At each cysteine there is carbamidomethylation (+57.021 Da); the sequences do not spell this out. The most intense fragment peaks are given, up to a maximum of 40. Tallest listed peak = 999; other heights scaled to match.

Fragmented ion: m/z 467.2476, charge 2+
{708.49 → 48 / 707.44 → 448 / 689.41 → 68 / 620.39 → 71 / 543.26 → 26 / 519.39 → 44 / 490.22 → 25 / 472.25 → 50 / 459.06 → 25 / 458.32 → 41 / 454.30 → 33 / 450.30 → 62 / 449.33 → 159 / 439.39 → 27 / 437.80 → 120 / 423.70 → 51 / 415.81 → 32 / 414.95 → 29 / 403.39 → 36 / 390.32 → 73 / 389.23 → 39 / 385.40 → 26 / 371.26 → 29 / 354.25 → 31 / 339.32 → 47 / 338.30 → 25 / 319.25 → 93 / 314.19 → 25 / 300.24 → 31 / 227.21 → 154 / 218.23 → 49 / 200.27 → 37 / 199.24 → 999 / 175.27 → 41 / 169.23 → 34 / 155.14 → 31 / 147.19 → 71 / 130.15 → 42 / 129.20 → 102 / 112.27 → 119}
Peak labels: y1-H2O (129.20); y1 (147.19); a2 (199.24); y2 (218.23); b2 (227.21); b3 (314.19); y3 (319.25); y7++ (354.25); y4 (390.32); p-H2O++ (458.32); y5 (519.39); y6 (620.39); y7-H2O (689.41); y7 (707.44); y7 M+1 (708.49)
ID: (+26.02)-SLSTEATAK (confidence 65%); else something else (confidence 35%)
Measured neutral mass: 932.481 Da

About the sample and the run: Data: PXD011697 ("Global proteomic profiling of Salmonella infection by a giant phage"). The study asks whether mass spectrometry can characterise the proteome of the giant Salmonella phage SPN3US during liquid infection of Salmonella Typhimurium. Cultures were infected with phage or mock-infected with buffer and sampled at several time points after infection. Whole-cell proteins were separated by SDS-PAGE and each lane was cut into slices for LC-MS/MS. The sample: organism: Salmonella enterica serovar Typhimurium; material: cells; medium: M9CA medium with glucose. Proteins were cut into peptides with trypsin. Source instrument: Orbitrap Fusion Lumos. MS2 resolution: low (0.5 m/z tolerance).